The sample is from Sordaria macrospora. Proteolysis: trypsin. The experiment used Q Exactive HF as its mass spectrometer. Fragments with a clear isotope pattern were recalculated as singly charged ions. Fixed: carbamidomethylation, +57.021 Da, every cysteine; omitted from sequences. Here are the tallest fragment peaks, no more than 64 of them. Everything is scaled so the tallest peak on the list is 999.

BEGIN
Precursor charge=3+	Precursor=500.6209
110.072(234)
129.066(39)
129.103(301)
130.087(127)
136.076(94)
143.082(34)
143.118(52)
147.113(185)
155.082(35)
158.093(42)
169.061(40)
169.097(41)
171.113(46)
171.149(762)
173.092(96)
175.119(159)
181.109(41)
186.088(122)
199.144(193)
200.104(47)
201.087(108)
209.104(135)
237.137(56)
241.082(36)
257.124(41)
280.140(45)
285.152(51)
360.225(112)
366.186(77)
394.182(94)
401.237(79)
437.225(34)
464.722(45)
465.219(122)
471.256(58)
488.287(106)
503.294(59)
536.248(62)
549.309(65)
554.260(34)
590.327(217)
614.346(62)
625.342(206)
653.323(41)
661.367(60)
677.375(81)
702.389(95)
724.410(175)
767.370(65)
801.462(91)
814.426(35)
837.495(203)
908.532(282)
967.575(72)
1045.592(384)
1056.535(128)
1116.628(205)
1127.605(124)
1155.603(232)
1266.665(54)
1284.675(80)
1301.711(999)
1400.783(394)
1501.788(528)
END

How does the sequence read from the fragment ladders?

Precursor at m/z 500.6209 and 3+, hence neutral mass 1498.841 Da.

y series | from C-terminus | start H2O + H+ (19.018):
y1 147.113: +128.095 = K
y? 360.225: +213.112 = a gap (could be G + R, or N + V, in either order)
y? 488.287: +128.062 = Q
y? 625.342: +137.055 = H
y? 724.410: +99.068 = V
y? 837.495: +113.085 = L/I
y? 908.532: +71.037 = A
y? 1045.592: +137.060 = H
y? 1116.628: +71.036 = A
y? 1301.711: +185.083 = a gap (could be A + N, or G + Q, in either order)
y? 1400.783: +99.072 = V
Subtracting the last y ion from MH+: 99.07 = V

Combined: VV<185.083>AHALVHQ<213.112>K. These steps give only the mass of each gap. I and L are not distinguished.

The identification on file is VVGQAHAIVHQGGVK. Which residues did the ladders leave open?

185.083 = GQ (calculated 185.080)
213.112 = GGV (calculated 213.111)
The peptide's calculated mass is 1498.837 Da.

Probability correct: 99%
Matched peaks: 110.072 (imm(H)); 129.103 (y1-H2O); 130.087 (y1-NH3); 147.113 (y1); 158.093 (int GQ-CO); 171.149 (a2); 181.109 (int AH-CO); 186.088 (int GQ); 199.144 (b2); 200.104 (int QA); 209.104 (int AH); 237.137 (int VH); 257.124 (int GQA); 280.140 (int AHA); 360.225 (y4); 394.182 (int GQAH); 471.256 (y5-NH3); 488.287 (y5); 590.327 (b12-H2O++); 625.342 (y6); 677.375 (b14++); 724.410 (y7); 837.495 (y8); 908.532 (y9); 1045.592 (y10); 1116.628 (y11); 1284.675 (y13-NH3); 1301.711 (y13); 1400.783 (y14)